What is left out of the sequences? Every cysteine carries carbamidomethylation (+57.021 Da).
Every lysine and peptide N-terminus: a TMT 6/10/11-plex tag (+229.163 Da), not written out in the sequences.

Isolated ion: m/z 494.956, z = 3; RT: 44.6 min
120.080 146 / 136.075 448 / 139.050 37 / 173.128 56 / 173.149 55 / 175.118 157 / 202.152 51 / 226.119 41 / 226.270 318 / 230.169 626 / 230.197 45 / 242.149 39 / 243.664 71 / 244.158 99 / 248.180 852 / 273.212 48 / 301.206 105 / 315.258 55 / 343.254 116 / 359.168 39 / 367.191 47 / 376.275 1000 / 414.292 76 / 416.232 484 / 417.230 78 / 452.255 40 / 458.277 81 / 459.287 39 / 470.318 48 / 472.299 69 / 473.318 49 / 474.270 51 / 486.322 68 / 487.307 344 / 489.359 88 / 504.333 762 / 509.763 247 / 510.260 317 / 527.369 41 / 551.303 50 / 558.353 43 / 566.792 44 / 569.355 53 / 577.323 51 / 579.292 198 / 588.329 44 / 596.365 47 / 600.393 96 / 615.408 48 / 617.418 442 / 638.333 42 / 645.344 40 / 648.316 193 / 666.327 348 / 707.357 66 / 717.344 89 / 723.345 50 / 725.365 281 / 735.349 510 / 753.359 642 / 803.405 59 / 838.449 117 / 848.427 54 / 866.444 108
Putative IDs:
- ADYSSILQK - 99%
Modifications: only the fixed ones
Formula: C61[13C]8H113N13[15N]2O20
Theoretical neutral mass: 1481.8495 Da
Bond coverage: 8 of 8
Protein: Formin-binding protein 1 (FNBP1, Q96RU3)
Location: 188-196
Species: Homo sapiens
Order not shown by the fragments: none
Annotation:
mz,ion
136.075,immonium Y
230.169,intact tag
242.149,int LQ
244.158,y2-NH3++
273.212,a1
301.206,b1
376.275,y1
416.232,b2
486.322,y2-H2O
487.307,y2-NH3
504.333,y2
551.303,a3
579.292,b3
600.393,y3-NH3
617.418,y3
638.333,a4
648.316,b4-H2O
666.327,b4
725.365,a5
735.349,b5-H2O
753.359,b5
838.449,a6
848.427,b6-H2O
866.444,b6

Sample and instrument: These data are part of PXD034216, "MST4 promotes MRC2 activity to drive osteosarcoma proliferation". The sample analysed here came from Homo sapiens. The study examines how the kinase MST4 drives osteosarcoma cell proliferation. SaOS-2 osteosarcoma cells overexpressing MST4 were compared with empty-vector control cells (three dish replicates each) by TMT-labelled quantitative proteomics, with follow-up PRM validation and siRNA knockdown of candidate proteins. Sample details: strain: SaOS-2; material: osteosarcoma cells; tmt mix: MST4 overexpression and empty vector control, three replicates each. Proteins were cut into peptides with trypsin. Peptides were fragmented with HCD and the spectra were recorded on Orbitrap Fusion.